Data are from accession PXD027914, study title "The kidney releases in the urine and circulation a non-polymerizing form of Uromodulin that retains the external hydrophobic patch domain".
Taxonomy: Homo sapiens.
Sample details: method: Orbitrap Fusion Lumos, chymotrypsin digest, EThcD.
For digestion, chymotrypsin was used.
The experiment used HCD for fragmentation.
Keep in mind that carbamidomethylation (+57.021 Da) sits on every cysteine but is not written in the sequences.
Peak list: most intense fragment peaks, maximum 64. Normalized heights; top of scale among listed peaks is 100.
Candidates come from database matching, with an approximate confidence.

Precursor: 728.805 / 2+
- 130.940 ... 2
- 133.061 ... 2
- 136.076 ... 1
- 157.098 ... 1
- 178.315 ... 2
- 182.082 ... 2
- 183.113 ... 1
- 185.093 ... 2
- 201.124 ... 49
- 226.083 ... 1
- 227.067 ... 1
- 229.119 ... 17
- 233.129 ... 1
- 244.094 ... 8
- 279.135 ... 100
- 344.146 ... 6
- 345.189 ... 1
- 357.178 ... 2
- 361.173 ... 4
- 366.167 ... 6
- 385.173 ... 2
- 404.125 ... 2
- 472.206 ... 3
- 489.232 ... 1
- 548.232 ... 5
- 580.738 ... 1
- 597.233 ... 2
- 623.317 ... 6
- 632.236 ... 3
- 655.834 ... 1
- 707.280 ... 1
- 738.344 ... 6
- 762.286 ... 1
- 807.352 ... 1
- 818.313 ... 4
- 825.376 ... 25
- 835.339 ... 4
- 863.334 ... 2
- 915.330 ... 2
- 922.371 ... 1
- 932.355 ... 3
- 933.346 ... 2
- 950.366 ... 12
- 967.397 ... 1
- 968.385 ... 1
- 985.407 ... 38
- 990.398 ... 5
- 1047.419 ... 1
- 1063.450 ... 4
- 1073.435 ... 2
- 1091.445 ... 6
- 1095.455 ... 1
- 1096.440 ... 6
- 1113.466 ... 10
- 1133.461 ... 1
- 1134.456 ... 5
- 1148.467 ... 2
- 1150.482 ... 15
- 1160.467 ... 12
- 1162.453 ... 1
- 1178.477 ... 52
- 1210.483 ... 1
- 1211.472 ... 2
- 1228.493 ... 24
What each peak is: y1 +Y 182.082; y2 +P 279.135; y3 +S 366.167; y5 +RT 623.317; y6 +D 738.344; y7 +S 825.376; y8 +C 985.407; y9 +Q 1113.466; y10 +D 1228.493; b2 +DI 229.119; b3 +D 344.146; b4 +Q 472.206; b5 +C 632.236; b8 +SDR 990.398; b9 +T 1091.445; b10 +S 1178.477; y8-H2O 967.397; y8-NH3 968.385; y9-H2O 1095.455; y9-NH3 1096.440; y9-H2O++ 548.232; y10-H2O 1210.483; y10-NH3 1211.472; b9-H2O 1073.435; b10-H2O 1160.467; b10-H2O++ 580.738; a2 201.124; a9 1063.450; a10 1150.482; int(SP-CO) 157.098; int(SP) 185.093; int(DQ) 244.094; int(RTS) 345.189; int(IDQ) 357.178; int(DQC) 404.125; immonium Y 136.076
Suggested sequence: DIDQCSDRTSPY, probability 99%
Chemical formula: C58H89N17O25S
Share of listed intensity explained: 87%
Protein: 3-mercaptopyruvate sulfurtransferase (MPST, P25325)
Residues: 61-72
Taxon: Homo sapiens
Precursor neutral mass: 1455.595 Da
Order taken from the database: D1-I2